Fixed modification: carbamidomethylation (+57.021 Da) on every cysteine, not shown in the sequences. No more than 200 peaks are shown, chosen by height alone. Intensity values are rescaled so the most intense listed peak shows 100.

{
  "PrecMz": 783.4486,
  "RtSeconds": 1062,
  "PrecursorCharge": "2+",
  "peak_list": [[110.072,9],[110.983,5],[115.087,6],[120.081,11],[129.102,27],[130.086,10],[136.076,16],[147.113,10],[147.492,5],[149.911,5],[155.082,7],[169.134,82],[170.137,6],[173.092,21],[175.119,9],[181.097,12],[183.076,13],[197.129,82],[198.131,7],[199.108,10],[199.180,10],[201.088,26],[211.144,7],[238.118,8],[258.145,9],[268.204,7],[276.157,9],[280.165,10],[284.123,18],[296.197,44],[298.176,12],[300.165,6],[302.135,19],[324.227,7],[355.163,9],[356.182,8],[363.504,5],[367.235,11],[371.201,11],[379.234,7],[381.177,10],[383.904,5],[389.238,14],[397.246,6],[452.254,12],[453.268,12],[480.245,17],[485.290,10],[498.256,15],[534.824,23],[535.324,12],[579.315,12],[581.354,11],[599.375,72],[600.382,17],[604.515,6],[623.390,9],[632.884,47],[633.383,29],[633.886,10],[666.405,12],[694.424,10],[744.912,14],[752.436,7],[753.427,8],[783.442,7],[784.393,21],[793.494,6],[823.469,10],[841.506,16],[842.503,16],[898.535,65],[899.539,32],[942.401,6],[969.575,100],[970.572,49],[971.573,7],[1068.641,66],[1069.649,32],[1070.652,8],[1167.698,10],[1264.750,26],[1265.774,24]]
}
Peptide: EATPVVAGGGKPLLEK [99%]
Elemental formula: C70H120N18O22
Theoretical neutral mass: 1564.8825 Da
Mass error: +0.1 ppm
Backbone bonds with an ion: 11 of 15
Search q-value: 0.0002
Neutral mass: 1564.883 Da
Explained peaks: 129.10 y(1)-H2O, 130.09 y(1)-NH3, 147.11 y(1), 169.13 int PV-CO, 170.14 int PV-CO isotope, 173.09 a(2), 181.10 int TP-H2O, 183.08 b(2)-H2O, 197.13 int PV, 198.13 int PV isotope, 199.11 int TP, 201.09 b(2), 211.14 int PL, 258.15 y(2)-H2O, 276.16 y(2), 280.17 int TPV-H2O, 284.12 b(3)-H2O, 296.20 int PVV, 298.18 int TPV, 300.17 int GGGK, 302.14 b(3), 324.23 int PLL, 367.24 int PVVA, 381.18 b(4)-H2O, 389.24 y(3), 397.25 int TPVV, 453.27 int PLLE, 480.25 b(5)-H2O, 485.29 y(10)++, 498.26 b(5), 534.82 y(11)++, 535.32 y(11)++ isotope, 579.32 b(6)-H2O, 599.38 y(5), 600.38 y(5) isotope, 632.88 y(13)++, 633.38 y(13)++ isotope, 633.89 y(13)++ 2nd isotope, 783.44 prec++, 841.51 y(8), 842.50 y(8) isotope, 898.54 y(9), 899.54 y(9) isotope, 969.58 y(10), 970.57 y(10) isotope, 971.57 y(10) 2nd isotope, 1068.64 y(11), 1069.65 y(11) isotope, 1070.65 y(11) 2nd isotope, 1167.70 y(12), 1264.75 y(13)

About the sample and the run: The analysed material came from Toxoplasma gondii RH. Digested with trypsin. Note that the data were acquired on Q Exactive HF with HCD fragmentation.